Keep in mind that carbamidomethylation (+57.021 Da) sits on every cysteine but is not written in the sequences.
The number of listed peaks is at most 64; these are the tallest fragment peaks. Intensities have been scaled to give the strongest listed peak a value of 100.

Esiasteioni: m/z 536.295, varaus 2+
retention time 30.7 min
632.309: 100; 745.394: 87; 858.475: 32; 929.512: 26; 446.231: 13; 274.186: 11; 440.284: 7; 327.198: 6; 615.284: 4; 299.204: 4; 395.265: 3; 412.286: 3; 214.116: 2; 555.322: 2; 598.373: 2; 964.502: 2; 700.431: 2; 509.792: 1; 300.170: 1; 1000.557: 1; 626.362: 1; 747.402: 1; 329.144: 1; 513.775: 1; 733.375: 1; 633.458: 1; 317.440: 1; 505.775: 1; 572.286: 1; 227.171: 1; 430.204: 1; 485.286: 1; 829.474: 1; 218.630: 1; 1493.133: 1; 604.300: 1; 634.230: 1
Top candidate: AAALLWGDVR, 99%
PTMs: none; Matched intensity: 91%; Bond coverage: 7 of 9; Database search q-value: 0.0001; Protein: Cutinase (PDIGIT_LOCUS6033, A0A9W4UCT3); Residues: 150-159; Neutral mass: 1070.575 Da; Specificity: one end was not made by the enzyme
Marked peaks: 274.186: y2 +VR | 446.231: y4 +GD | 632.309: y5 +W | 745.394: y6 +L | 858.475: y7 +L | 929.512: y8 +A | 1000.557: y9 +A | 214.116: b3 +AAA | 327.198: b4 +L | 440.284: b5 +L | 626.362: b6 +W | 615.284: y5-NH3 | 299.204: a4 | 412.286: a5 | 300.170: LW internal

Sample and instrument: The sample analysed here came from Periconia digitata. Experimental condition: strain: Y3 (CNCM I-4278); material: mycelium. The digesting enzyme was trypsin. What were the spectra measured on? timsTOF Pro.